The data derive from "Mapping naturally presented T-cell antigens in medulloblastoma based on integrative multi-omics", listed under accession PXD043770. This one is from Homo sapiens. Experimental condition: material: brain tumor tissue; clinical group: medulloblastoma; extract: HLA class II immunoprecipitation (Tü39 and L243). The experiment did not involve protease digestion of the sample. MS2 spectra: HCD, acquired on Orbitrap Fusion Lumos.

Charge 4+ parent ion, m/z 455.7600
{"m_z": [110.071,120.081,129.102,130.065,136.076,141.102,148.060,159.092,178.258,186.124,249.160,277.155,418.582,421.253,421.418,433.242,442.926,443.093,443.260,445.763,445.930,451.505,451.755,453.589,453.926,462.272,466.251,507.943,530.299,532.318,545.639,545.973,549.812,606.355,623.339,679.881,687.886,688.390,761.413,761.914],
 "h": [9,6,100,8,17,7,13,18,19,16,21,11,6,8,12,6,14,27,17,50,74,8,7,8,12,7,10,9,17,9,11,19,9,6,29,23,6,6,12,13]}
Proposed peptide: GKIYIWKGRKANEKE (prob. 99%)
Modifications: none; Chemical formula: C83H134N24O22; Backbone bonds with an ion: 7 of 14; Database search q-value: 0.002; Protein: Macrophage-capping protein (CAPG, P40121); Location: 291-305; Species: Homo sapiens; Precursor neutral mass: 1819.011 Da
Fragment annotation:
148.060: y1 +E
466.251: y8++
530.299: y9++ +K
623.339: y10++ +W
679.881: y11++ +I
453.589: y11+++
761.413: y12++ +Y
507.943: y12+++
545.639: y13+++ +I
186.124: b2 +GK
462.272: b4 +IY
141.102: b3-H2O++
451.505: precursor-NH3++++
136.076: immonium Y
159.092: immonium W
451.755: precursor-NH3++++ iso1
453.926: y11+++ iso1
545.973: y13+++ iso1
761.914: y12++ iso1